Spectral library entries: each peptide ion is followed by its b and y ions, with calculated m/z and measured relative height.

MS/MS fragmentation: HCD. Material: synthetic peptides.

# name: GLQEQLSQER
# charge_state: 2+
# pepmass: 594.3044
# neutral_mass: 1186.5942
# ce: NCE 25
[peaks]
171.113 [26] = b2 | 175.119 [10] = y1 |
299.171 [34] = b3 | 304.162 [18] = y2 |
380.701 [2] = y6^2+ | 428.214 [18] = b4 |
432.220 [21] = y3 | 509.252 [55] = y8^2+ |
519.252 [100] = y4 | 556.273 [13] = b5 |
565.794 [4] = y9^2+ | 632.336 [63] = y5 |
669.357 [20] = b6 | 756.389 [5] = b7 |
760.395 [45] = y6 | 884.447 [2] = b8 |
889.437 [69] = y7 | 1013.490 [2] = b9 |
1017.496 [16] = y8

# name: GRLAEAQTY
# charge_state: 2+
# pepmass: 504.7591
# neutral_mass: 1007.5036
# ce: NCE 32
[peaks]
182.081 [61] = y1 | 214.130 [4] = b2 |
264.150 [2] = b5^2+ | 283.129 [46] = y2 |
299.669 [10] = b6^2+ | 327.214 [2] = b3 |
363.698 [3] = b7^2+ | 398.251 [10] = b4 |
414.222 [4] = b8^2+ | 527.294 [54] = b5 |
598.331 [64] = b6 | 726.389 [100] = b7 |
827.437 [23] = b8

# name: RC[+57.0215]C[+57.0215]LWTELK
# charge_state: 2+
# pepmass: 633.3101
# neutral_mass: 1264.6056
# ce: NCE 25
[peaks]
147.113 [30] = y1 | 260.197 [57] = y2 |
388.670 [2] = b5^2+ | 389.239 [7] = y3 |
439.194 [5] = b6^2+ | 490.287 [8] = y4 |
503.715 [7] = b7^2+ | 560.257 [6] = b8^2+ |
590.254 [9] = b4 | 676.366 [2] = y5 |
776.333 [17] = b5 | 877.381 [10] = b6 |
1006.423 [100] = b7 | 1109.512 [3] = y8 |
1119.507 [41] = b8

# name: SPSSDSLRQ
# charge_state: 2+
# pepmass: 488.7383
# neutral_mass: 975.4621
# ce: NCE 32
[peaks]
147.076 [21] = y1 | 185.092 [29] = b2 |
272.124 [8] = b3 | 303.178 [5] = y2 |
445.222 [36] = y8^2+ | 503.294 [30] = y4 |
618.321 [24] = y5 | 705.353 [41] = y6 |
792.385 [100] = y7 | 889.437 [5] = y8

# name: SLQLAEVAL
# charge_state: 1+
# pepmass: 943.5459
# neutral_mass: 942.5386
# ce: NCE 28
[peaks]
201.123 [14] = b2 | 203.139 [4] = y2 |
302.207 [2] = y3 | 329.182 [77] = b3 |
442.266 [38] = b4 | 502.287 [2] = y5 |
513.303 [66] = b5 | 615.371 [3] = y6 |
642.346 [100] = b6 | 741.414 [54] = b7 |
743.430 [2] = y7 | 812.451 [24] = b8

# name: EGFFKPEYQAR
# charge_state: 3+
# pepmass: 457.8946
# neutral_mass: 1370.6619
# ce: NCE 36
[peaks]
175.119 [19] = y1 | 187.071 [2] = b2 |
246.156 [14] = y2 | 374.215 [21] = y3 |
382.190 [14] = y6^2+ | 446.238 [8] = y7^2+ |
537.278 [33] = y4 | 666.321 [17] = y5 |
763.373 [100] = y6 | 891.468 [3] = y7

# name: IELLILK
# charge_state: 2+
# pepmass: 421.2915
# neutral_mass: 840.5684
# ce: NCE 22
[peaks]
147.113 [5] = y1 | 243.134 [54] = b2 |
260.197 [7] = y2 | 356.218 [7] = b3 |
373.281 [6] = y3 | 469.302 [5] = b4 |
486.365 [12] = y4 | 582.386 [4] = b5 |
599.449 [100] = y5 | 728.492 [69] = y6

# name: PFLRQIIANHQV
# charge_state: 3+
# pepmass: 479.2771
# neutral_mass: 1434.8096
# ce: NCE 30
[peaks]
118.086 [37] = y1 | 245.128 [27] = b2 |
246.145 [22] = y2 | 321.690 [56] = b5^2+ |
378.232 [53] = b6^2+ | 383.204 [27] = y3 |
434.774 [12] = b7^2+ | 470.292 [14] = b8^2+ |
497.247 [7] = y4 | 514.314 [7] = b4 |
527.314 [17] = b9^2+ | 539.809 [8] = y9^2+ |
568.284 [42] = y5 | 595.843 [24] = b10^2+ |
596.352 [66] = y10^2+ | 642.372 [39] = b5 |
669.886 [100] = y11^2+ | 681.368 [24] = y6 |
755.456 [31] = b6 | 868.540 [10] = b7 |
939.577 [8] = b8 | 1053.620 [51] = b9

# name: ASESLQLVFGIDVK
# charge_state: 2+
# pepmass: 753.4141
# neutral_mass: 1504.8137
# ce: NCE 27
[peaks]
147.113 [14] = y1 | 159.076 [13] = b2 |
246.181 [21] = y2 | 288.119 [9] = b3 |
361.208 [37] = y3 | 375.151 [13] = b4 |
488.235 [9] = b5 | 531.314 [46] = y5 |
616.294 [15] = b6 | 678.382 [97] = y6 |
729.378 [19] = b7 | 777.451 [85] = y7 |
828.446 [9] = b8 | 890.535 [96] = y8 |
1018.593 [100] = y9 | 1131.677 [33] = y10 |
1218.709 [44] = y11

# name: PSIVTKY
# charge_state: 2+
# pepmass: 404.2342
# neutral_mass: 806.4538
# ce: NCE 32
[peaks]
182.081 [82] = y1 | 185.092 [100] = b2 |
298.176 [73] = b3 | 310.176 [92] = y2 |
313.697 [2] = b6^2+ | 397.245 [22] = b4 |
411.224 [74] = y3 | 498.292 [6] = b5 |
510.292 [39] = y4 | 623.376 [20] = y5 |
626.387 [4] = b6 | 710.408 [41] = y6